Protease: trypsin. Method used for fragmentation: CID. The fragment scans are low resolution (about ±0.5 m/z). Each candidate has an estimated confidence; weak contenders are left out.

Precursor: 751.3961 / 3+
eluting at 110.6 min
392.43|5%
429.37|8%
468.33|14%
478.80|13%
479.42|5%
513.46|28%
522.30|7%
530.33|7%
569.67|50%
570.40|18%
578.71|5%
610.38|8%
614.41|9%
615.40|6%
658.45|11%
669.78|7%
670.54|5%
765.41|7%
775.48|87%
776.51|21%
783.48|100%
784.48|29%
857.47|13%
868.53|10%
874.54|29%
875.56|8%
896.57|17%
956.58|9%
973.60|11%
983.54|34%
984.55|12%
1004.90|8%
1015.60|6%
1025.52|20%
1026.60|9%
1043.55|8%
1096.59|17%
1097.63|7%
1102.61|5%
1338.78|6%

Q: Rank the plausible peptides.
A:
1) PM[+15.9949]SVVQAQVSILSIPEDAHSK (99%)

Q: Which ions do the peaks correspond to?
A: y7 = 783.48, y7^2 = 392.43, y8 = 896.57, y9 = 983.54, y10 = 1096.59, y19^2 = 1004.90, b5 = 530.33, b6 = 658.45, b8 = 857.47, b8^2 = 429.37, b9 = 956.58, b9^2 = 478.80, b10 = 1043.55, b10^2 = 522.30, y7-H2O = 765.41, b10-H2O = 1025.52, b10-H2O^2 = 513.46, b13-H2O = 1338.78, a10 = 1015.60, y7 13C = 784.48, y9 13C = 984.55, b10-H2O 13C = 1026.60, y10 13C = 1097.63

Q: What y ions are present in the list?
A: y7, y8, y9, y10 and y19.